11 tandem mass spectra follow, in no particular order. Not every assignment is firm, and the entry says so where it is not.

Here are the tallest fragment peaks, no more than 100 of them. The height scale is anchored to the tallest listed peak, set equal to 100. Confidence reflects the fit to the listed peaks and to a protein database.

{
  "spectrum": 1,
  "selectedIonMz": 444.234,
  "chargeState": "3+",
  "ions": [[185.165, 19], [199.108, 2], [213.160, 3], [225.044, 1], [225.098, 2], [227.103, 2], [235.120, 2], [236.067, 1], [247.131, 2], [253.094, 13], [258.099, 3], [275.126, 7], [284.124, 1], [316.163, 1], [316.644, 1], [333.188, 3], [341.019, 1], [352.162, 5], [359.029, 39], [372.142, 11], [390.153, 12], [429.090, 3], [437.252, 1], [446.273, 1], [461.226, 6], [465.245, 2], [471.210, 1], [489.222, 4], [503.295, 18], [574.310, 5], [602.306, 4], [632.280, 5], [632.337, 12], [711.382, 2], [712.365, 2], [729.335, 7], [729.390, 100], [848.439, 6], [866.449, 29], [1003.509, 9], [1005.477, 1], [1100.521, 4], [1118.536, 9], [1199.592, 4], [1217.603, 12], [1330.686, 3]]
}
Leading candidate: LVDHHPEGLSAR
Assignment confidence: almost certain
Next best: none
Neutral mass: 1329.680 Da
Fragment assignments:
a2: 185.165
internal PE-CO: 199.108
b2: 213.160
internal DH-CO: 225.098
internal PE: 227.103
internal HP: 235.120
internal HH-CO: 247.131
internal DH: 253.094
internal HH: 275.126
internal PEG: 284.124
y3-NH3: 316.163
y3: 333.188
internal VDH: 352.162
internal DHH: 390.153
a4: 437.252
y4: 446.273
b4: 465.245
internal VDHH: 489.222
y5: 503.295
a5: 574.310
b5: 602.306
y6: 632.337
y7-H2O: 711.382
y7-NH3: 712.365
y7: 729.390
y8-H2O: 848.439
y8: 866.449
y9: 1003.509
y10-H2O: 1100.521
y10: 1118.536
y11-H2O: 1199.592
y11: 1217.603
p: 1330.686

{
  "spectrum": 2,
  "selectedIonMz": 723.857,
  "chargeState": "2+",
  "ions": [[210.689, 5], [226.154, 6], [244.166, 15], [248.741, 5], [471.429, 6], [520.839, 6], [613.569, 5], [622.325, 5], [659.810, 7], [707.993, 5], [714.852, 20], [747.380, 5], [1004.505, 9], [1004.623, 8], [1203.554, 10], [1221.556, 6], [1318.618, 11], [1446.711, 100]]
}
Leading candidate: KPSDGTGVSASDTPK
Assignment confidence: about even
Next best: none
Neutral mass: 1445.699 Da
Fragment assignments:
b2: 226.154
y2: 244.166
y14 2+: 659.810
p-H2O 2+: 714.852
b13: 1203.554
y13: 1221.556
y14: 1318.618
p: 1446.711

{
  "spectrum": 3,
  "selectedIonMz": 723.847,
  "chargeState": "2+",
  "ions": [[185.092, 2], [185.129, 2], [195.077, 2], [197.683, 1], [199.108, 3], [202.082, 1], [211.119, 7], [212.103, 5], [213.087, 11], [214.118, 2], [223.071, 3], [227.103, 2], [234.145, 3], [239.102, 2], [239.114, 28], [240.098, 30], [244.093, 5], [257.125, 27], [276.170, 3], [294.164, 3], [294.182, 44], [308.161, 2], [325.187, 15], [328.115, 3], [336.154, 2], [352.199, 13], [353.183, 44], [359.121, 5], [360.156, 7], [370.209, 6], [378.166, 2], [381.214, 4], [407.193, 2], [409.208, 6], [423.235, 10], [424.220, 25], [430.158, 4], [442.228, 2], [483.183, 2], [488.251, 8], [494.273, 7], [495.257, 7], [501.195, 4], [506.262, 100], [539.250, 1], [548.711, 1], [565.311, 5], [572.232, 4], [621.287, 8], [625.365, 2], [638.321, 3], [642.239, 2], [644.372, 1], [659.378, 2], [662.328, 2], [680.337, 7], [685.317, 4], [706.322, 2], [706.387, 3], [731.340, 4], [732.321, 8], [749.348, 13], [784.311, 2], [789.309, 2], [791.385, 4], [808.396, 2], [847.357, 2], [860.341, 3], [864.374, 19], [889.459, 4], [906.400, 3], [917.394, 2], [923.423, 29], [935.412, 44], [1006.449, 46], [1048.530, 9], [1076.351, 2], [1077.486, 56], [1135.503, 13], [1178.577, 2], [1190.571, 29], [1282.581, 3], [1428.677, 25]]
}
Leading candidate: QQIAAADQDPDFK
Assignment confidence: almost certain
Next best: none
Neutral mass: 1445.679 Da
Fragment assignments:
internal DP-CO: 185.092
internal IA: 185.129
internal DP: 213.087
internal AAA: 214.118
b2-H2O: 239.114
b2-NH3: 240.098
internal DQ: 244.093
b2: 257.125
y2-H2O: 276.170
y2: 294.182
internal DPD: 328.115
b3-H2O: 352.199
b3-NH3: 353.183
internal DQD: 359.121
internal PDF: 360.156
b3: 370.209
y3: 409.208
b4-H2O: 423.235
b4-NH3: 424.220
internal ADQD: 430.158
y4-H2O: 488.251
b5-H2O: 494.273
b5-NH3: 495.257
y4: 506.262
y10 2+: 539.250
b6-H2O: 565.311
y5: 621.287
b7-H2O: 680.337
y6-H2O: 731.340
y6-NH3: 732.321
y6: 749.348
b8-H2O: 808.396
y7: 864.374
y8-H2O: 917.394
b9-H2O: 923.423
y8: 935.412
y9: 1006.449
y10: 1077.486
b11-H2O: 1135.503
y11: 1190.571
b12-H2O: 1282.581

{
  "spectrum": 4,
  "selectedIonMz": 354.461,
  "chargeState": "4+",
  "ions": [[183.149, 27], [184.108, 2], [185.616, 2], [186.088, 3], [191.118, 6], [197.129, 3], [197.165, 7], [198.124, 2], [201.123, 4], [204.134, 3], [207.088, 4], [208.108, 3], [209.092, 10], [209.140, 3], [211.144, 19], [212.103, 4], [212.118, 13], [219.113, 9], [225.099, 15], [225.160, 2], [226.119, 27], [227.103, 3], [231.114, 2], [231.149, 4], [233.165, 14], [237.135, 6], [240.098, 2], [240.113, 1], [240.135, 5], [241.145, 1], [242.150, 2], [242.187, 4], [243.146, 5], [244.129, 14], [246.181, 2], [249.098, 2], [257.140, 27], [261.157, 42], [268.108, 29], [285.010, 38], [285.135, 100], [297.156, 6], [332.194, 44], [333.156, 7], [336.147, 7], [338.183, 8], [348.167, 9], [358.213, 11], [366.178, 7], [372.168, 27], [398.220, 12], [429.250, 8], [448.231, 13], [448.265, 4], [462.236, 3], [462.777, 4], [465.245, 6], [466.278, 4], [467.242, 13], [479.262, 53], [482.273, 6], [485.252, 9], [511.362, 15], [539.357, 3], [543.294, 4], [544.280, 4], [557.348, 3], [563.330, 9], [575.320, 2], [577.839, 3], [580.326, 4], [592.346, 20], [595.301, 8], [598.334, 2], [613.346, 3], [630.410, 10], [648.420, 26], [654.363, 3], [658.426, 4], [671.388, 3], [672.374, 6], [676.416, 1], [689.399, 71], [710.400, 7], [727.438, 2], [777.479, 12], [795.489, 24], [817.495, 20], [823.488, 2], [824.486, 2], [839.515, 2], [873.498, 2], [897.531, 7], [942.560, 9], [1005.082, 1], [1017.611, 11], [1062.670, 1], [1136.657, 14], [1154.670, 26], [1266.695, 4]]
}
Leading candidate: LFHSIKPLFANK
Assignment confidence: almost certain
Next best: none
Neutral mass: 1413.815 Da
Fragment assignments:
a2: 233.165
y4 2+: 240.135
y2-H2O: 243.146
y2-NH3: 244.129
y3: 332.194
internal FAN: 333.156
internal HSI: 338.183
internal PLF: 358.213
internal FHS: 372.168
b3: 398.220
internal PLFA: 429.250
y4-NH3: 462.236
internal HSIK: 466.278
b4-H2O: 467.242
y4: 479.262
b4: 485.252
internal PLFAN: 543.294
y5-NH3: 575.320
b10 2+: 577.839
b5-H2O: 580.326
y5: 592.346
b5: 598.334
y6-NH3: 672.374
y6: 689.399
a7: 795.489
y7: 817.495
b7: 823.488
b7 isotope: 824.486
y9: 1017.611
b10-H2O: 1136.657
b10: 1154.670

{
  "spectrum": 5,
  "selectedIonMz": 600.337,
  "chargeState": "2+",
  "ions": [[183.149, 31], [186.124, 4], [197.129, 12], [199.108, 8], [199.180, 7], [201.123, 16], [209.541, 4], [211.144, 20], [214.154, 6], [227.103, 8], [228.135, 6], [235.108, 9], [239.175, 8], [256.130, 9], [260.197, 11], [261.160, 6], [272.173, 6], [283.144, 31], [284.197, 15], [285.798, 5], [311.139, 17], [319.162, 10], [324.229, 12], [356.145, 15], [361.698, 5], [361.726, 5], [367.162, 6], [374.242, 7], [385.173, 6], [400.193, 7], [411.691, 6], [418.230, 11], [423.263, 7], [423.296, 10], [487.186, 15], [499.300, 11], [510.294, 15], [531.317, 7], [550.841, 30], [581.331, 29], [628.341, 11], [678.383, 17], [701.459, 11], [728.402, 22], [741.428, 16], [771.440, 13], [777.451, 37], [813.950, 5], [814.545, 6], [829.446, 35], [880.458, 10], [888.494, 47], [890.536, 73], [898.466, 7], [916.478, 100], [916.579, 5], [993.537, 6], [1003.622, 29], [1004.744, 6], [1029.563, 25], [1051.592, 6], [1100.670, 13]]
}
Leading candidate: GLLSTFASYLK
Assignment confidence: almost certain
Next best: none
Neutral mass: 1198.659 Da
Fragment assignments:
y2: 260.197
b3: 284.197
y3: 423.263
y4: 510.294
y5: 581.331
y6: 728.402
y7: 829.446
y8-H2O: 898.466
y8: 916.478
y9: 1029.563

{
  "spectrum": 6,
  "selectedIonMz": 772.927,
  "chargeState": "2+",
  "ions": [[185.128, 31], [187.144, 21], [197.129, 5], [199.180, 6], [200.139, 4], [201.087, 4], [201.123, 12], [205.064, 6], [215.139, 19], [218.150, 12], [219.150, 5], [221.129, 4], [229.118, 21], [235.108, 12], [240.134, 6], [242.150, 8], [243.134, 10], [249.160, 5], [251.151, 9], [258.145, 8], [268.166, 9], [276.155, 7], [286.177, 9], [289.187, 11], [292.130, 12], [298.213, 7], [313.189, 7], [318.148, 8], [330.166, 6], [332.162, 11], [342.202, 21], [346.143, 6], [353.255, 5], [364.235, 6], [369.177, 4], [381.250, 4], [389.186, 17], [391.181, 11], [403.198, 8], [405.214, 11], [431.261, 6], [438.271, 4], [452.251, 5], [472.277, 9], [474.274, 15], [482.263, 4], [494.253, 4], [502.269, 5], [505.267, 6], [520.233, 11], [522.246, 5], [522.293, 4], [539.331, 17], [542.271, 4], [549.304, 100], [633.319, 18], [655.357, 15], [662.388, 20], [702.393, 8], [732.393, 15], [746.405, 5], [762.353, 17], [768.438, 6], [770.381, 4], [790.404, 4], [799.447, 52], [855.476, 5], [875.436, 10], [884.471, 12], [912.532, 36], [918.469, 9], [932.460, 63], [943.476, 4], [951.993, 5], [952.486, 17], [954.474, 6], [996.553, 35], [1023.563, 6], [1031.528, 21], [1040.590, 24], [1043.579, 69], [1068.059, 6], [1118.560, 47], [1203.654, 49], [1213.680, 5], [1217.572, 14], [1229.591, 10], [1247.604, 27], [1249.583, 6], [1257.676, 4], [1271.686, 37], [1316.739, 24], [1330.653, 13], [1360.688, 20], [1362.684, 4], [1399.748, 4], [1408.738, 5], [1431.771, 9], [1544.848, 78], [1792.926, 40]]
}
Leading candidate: IDIYQIHIPYAAK
Assignment confidence: almost certain
Next best: none
Neutral mass: 1543.839 Da
Fragment assignments:
y2-H2O: 200.139
a2: 201.123
y2: 218.150
b2: 229.118
y3: 289.187
internal PYA: 332.162
b3: 342.202
internal IHI: 364.235
internal PYAA: 403.198
internal IYQ: 405.214
y4: 452.251
b4: 505.267
internal YQIH: 542.271
y5: 549.304
b5: 633.319
b11-H2O 2+: 655.357
y6: 662.388
b6: 746.405
y7: 799.447
y8: 912.532
b8: 996.553
y9-NH3: 1023.563
y9: 1040.590
y10: 1203.654
y11: 1316.739
y12: 1431.771
p: 1544.848

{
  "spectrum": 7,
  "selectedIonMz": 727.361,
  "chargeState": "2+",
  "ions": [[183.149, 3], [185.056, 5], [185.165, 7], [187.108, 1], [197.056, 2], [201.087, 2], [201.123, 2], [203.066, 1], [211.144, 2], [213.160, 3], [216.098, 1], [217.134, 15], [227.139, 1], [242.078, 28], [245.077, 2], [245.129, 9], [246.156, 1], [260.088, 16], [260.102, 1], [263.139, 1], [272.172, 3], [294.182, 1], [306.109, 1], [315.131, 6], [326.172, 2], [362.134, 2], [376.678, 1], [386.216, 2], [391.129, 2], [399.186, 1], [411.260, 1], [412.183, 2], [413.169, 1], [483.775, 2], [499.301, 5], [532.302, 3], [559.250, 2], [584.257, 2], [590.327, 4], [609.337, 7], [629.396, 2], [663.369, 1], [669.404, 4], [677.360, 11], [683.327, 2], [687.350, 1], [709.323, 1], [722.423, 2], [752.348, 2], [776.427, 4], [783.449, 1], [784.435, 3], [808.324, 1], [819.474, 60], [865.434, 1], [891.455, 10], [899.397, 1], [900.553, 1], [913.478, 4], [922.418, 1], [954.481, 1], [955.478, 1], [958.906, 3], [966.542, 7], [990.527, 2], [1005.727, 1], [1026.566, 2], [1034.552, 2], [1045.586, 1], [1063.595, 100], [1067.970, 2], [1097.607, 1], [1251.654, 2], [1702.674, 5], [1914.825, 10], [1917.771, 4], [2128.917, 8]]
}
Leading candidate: DSGMPFPISYLAR
Assignment confidence: almost certain
Next best: none
Neutral mass: 1452.707 Da
Fragment assignments:
internal PI-CO: 183.149
b2-H2O: 185.056
internal IS: 201.123
b2: 203.066
internal PI: 211.144
internal PF-CO: 217.134
b3-H2O: 242.078
internal PF: 245.129
y2: 246.156
b3: 260.088
b4: 391.129
y8 2+: 483.775
y9 2+: 532.302
y5: 609.337
y6: 722.423
y7: 819.474
y8: 966.542
y9-H2O: 1045.586
y9: 1063.595
y11: 1251.654

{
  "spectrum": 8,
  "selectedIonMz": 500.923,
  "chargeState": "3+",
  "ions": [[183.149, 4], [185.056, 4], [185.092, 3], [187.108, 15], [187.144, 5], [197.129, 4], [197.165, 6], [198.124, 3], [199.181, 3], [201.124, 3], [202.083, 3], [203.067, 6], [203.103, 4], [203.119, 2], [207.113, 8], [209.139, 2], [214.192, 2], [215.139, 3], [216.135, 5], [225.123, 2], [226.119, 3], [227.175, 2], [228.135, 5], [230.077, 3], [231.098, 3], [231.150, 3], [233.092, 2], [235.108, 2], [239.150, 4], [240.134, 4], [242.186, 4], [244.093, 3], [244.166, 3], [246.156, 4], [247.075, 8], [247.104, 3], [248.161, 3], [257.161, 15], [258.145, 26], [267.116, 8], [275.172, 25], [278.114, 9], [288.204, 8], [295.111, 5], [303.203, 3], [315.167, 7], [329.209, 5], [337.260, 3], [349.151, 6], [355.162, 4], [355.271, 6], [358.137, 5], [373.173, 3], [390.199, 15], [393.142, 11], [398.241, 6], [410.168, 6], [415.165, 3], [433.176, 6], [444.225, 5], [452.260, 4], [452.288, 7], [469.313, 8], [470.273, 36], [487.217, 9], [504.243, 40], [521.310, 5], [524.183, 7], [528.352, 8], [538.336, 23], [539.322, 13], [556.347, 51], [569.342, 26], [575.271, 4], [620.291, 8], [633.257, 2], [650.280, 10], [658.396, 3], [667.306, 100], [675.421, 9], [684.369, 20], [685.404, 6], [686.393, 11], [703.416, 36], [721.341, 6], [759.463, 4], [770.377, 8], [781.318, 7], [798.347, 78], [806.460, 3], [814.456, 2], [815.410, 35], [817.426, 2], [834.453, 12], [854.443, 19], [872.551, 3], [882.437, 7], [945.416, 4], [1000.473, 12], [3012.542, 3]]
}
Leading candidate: KIINSFMYNDQK
Assignment confidence: almost certain
Next best: none
Neutral mass: 1499.747 Da
Fragment assignments:
internal II-CO: 199.181
internal NS: 202.083
internal SF-CO: 207.113
a2: 214.192
internal II: 227.175
internal IN: 228.135
internal ND: 230.077
internal SF: 235.108
b2: 242.186
internal DQ: 244.093
y2-H2O: 257.161
y2-NH3: 258.145
internal MY-CO: 267.116
y2: 275.172
internal YN: 278.114
internal MY: 295.111
internal INS: 315.167
b3-H2O: 337.260
internal NSF: 349.151
b3: 355.271
internal NDQ: 358.137
y3-NH3: 373.173
y3: 390.199
internal YND: 393.142
b4-NH3: 452.288
b4: 469.313
y4-NH3: 487.217
y4: 504.243
internal MYND: 524.183
a5: 528.352
b5-H2O: 538.336
b5-NH3: 539.322
b5: 556.347
y5-NH3: 650.280
y5: 667.306
a6: 675.421
b6-H2O: 685.404
b6-NH3: 686.393
b6: 703.416
y6-NH3: 781.318
y6: 798.347
a7: 806.460
b7-NH3: 817.426
b7: 834.453
y7: 945.416

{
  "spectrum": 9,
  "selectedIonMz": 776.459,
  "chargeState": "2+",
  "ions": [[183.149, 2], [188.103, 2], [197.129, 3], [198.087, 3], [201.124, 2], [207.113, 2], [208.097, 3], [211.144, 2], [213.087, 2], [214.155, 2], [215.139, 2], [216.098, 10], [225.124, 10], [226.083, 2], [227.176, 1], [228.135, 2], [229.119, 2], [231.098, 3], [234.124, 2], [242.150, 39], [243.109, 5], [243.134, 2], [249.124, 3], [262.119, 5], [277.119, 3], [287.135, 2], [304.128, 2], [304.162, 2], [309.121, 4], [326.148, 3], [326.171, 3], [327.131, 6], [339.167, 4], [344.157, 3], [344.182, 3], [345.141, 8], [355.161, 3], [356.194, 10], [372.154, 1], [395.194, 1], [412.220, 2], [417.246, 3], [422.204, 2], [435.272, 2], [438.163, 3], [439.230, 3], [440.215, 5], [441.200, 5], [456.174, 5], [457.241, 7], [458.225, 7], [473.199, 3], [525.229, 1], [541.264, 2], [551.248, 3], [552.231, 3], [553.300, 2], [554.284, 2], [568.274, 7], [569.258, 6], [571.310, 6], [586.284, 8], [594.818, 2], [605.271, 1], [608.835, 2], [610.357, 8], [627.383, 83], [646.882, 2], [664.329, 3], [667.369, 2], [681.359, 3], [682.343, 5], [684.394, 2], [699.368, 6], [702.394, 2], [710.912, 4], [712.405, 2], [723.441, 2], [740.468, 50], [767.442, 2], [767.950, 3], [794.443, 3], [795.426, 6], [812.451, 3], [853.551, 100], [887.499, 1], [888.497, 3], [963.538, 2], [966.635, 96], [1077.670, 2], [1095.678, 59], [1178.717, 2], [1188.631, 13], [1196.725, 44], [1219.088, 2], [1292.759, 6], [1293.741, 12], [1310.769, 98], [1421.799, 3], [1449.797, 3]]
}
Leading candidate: LQNTEIIIPLLER
Assignment confidence: almost certain
Next best: none
Neutral mass: 1550.903 Da
Fragment assignments:
internal IP-CO: 183.149
internal NT-CO: 188.103
internal NT-H2O: 198.087
internal IP: 211.144
internal TE-H2O: 213.087
a2: 214.155
internal EI-CO: 215.139
internal NT: 216.098
b2-NH3: 225.124
internal II: 227.176
internal TE: 231.098
b2: 242.150
internal QN: 243.109
internal EI: 243.134
y2-NH3: 287.135
y2: 304.162
internal QNT-H2O: 326.148
internal TEI-H2O: 326.171
internal NTE-H2O: 327.131
b3-NH3: 339.167
internal QNT: 344.157
internal TEI: 344.182
internal NTE: 345.141
b3: 356.194
y3: 417.246
b4-H2O: 439.230
b4-NH3: 440.215
b4: 457.241
internal NTEI: 458.225
internal QNTE: 473.199
b5-H2O: 568.274
b5-NH3: 569.258
b5: 586.284
y5-NH3: 610.357
y5: 627.383
y11-H2O 2+: 646.882
b6-H2O: 681.359
b6-NH3: 682.343
b6: 699.368
y12-H2O 2+: 710.912
y6-NH3: 723.441
y6: 740.468
p-NH3 2+: 767.950
b7-H2O: 794.443
b7-NH3: 795.426
b7: 812.451
y7: 853.551
y8: 966.635
y9-H2O: 1077.670
y9: 1095.678
y10-H2O: 1178.717
y10: 1196.725
y11-H2O: 1292.759
y11-NH3: 1293.741
y11: 1310.769
y12-NH3: 1421.799

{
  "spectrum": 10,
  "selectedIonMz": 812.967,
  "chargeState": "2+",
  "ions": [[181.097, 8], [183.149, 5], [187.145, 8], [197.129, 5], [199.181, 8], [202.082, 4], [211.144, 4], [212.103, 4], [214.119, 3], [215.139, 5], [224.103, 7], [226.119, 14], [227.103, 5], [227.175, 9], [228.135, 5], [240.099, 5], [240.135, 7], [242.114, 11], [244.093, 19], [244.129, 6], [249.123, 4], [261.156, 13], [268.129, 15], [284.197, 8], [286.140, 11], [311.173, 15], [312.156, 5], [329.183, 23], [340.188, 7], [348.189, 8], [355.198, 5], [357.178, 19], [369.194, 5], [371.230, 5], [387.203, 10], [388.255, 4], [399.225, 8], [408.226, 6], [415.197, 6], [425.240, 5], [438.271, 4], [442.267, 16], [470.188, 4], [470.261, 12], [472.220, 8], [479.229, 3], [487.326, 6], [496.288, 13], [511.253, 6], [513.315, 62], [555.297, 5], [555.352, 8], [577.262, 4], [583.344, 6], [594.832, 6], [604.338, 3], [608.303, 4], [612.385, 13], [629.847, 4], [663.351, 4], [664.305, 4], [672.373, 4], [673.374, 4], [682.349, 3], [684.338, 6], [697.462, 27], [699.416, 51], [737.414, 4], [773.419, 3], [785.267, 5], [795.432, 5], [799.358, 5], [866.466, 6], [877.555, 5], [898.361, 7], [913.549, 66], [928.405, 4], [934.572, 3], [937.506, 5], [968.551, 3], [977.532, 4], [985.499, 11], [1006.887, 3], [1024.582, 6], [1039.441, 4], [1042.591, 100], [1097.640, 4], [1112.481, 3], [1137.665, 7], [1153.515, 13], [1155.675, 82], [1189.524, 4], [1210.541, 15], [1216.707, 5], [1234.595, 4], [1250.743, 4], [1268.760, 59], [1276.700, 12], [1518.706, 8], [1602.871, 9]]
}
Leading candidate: ADGILLETISVPQIR
Assignment confidence: almost certain
Next best: none
Neutral mass: 1623.919 Da
Fragment assignments:
internal TI-CO: 187.145
internal VP: 197.129
internal IL-CO: 199.181
internal TI: 215.139
internal PQ: 226.119
internal IL: 227.175
b3: 244.093
internal GIL: 284.197
internal DGI: 286.140
a4: 329.183
b4: 357.178
internal DGIL: 399.225
internal VPQI: 438.271
a5: 442.267
b5: 470.261
y4-NH3: 496.288
y4: 513.315
a6: 555.352
b6: 583.344
y5: 612.385
y6: 699.416
b8-H2O: 795.432
y8: 913.549
y9-H2O: 1024.582
y9: 1042.591
y10-H2O: 1137.665
y10: 1155.675
y11-H2O: 1250.743
y11: 1268.760

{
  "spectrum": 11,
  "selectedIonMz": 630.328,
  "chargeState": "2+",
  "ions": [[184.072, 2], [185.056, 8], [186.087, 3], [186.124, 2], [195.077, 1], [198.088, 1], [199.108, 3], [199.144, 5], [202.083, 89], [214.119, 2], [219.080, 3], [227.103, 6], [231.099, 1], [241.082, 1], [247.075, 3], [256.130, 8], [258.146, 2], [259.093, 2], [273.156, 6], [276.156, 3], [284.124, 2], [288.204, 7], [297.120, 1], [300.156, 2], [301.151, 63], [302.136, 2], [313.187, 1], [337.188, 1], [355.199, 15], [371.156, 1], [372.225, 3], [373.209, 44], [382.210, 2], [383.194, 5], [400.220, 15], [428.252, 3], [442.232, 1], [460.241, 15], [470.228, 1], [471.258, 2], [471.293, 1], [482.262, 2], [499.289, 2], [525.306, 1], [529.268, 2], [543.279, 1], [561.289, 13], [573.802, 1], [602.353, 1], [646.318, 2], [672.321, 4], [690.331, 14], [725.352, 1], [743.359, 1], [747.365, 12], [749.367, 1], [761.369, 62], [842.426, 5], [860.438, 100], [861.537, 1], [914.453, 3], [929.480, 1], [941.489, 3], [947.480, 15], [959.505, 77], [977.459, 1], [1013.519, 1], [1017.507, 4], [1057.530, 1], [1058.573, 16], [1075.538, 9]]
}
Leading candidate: SNVVVAETSPEK
Assignment confidence: almost certain
Next best: none
Neutral mass: 1258.641 Da
Fragment assignments:
b2-H2O: 184.072
b2-NH3: 185.056
internal NV-CO: 186.124
internal PE-CO: 199.108
internal VV: 199.144
b2: 202.083
internal NV: 214.119
internal PE: 227.103
internal ET: 231.099
y2-H2O: 258.146
a3: 273.156
y2: 276.156
b3-NH3: 284.124
internal VAE: 300.156
b3: 301.151
internal AET: 302.136
internal NVV: 313.187
y3-H2O: 355.199
a4: 372.225
y3: 373.209
b4-H2O: 382.210
b4-NH3: 383.194
b4: 400.220
y4-H2O: 442.232
y4: 460.241
a5: 471.293
b5-NH3: 482.262
b5: 499.289
y5-H2O: 543.279
y5: 561.289
y6-H2O: 672.321
y6: 690.331
y7-H2O: 743.359
y7: 761.369
y8-H2O: 842.426
y8: 860.438
y9-H2O: 941.489
y9: 959.505
y10: 1058.573

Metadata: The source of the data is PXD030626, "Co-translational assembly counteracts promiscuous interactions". Sampled organism(s): Saccharomyces cerevisiae. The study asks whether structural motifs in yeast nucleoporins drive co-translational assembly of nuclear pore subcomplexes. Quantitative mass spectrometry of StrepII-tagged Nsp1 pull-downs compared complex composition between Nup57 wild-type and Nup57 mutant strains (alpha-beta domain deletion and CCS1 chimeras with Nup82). Digestion: trypsin. These spectra were measured on Orbitrap Fusion Lumos. The software merged each recognised isotope cluster into one peak at charge 1.